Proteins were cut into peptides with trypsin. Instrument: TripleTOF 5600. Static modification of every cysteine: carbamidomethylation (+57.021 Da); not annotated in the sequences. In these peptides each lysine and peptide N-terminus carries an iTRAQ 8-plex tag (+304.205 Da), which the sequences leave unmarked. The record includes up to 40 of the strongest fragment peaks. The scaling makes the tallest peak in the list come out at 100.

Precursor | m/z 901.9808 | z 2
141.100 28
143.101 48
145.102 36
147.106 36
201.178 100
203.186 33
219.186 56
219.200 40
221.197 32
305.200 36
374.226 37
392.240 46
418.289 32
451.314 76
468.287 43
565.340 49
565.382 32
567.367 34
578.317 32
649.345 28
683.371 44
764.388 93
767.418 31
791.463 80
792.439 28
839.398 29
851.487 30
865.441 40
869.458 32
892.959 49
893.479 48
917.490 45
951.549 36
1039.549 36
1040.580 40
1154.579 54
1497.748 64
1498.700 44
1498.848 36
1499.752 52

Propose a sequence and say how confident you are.
#1 SWAN(+0.98)TFPENK, probability 0.99

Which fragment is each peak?
y1 451.314
y4 791.463
y6 1039.549
y7 1154.579
b1 392.240
b2 578.317
b3 649.345
b4 764.388
b5 865.441
precursor-H2O^2 892.959
precursor-NH3^2 893.479

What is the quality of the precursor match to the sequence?
Taking 901.9803 as the calculated m/z, the error equals +0.6 ppm.

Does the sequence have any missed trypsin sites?
No site was missed.

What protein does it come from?
Glutaredoxin-dependent peroxiredoxin (Ahy_B05g074802, Q06H32), residues 87 to 96 (shared; other genes: 1).